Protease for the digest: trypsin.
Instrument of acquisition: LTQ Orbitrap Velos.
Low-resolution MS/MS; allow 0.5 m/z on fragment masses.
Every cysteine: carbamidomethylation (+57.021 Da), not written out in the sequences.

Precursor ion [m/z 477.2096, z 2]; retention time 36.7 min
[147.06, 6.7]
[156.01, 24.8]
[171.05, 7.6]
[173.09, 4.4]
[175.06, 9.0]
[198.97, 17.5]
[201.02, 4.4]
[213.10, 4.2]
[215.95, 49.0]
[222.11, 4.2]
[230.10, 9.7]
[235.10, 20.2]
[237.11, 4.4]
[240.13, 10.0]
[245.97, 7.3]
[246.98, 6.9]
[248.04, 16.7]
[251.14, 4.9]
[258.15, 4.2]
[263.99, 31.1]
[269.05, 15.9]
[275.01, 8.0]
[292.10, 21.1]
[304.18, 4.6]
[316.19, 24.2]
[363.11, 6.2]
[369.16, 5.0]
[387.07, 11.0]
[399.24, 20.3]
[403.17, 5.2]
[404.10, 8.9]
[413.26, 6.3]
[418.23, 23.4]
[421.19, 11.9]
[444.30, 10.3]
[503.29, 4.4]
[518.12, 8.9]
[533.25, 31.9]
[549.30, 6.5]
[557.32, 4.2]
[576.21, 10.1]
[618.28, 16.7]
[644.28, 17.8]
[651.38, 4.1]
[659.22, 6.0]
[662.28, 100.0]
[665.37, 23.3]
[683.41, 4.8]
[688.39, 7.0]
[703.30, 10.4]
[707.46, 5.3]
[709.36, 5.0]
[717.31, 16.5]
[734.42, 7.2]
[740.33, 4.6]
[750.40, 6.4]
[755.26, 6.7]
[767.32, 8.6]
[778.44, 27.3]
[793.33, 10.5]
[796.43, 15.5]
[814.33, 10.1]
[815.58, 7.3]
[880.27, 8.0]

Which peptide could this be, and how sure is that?
CMEDGITK
Certainty: 99%
Competing matches: none

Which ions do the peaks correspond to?
* 662.28 = y6
* 533.25 = y5
* 263.99 = a2
* 418.23 = y4
* 292.10 = b2
* 644.28 = y6-H2O
* 248.04 = y2
* 421.19 = b3
* 793.33 = y7
* 230.10 = y2-H2O
* 518.12 = b4-H2O
* 147.06 = y1
* 403.17 = b3-H2O

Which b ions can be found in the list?
b2 and b3.

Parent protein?
Leishmanolysin (gp63, P23223), residues 380 to 387 (other genes whose proteins hold it: 19).

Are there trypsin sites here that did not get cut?
Count: 0.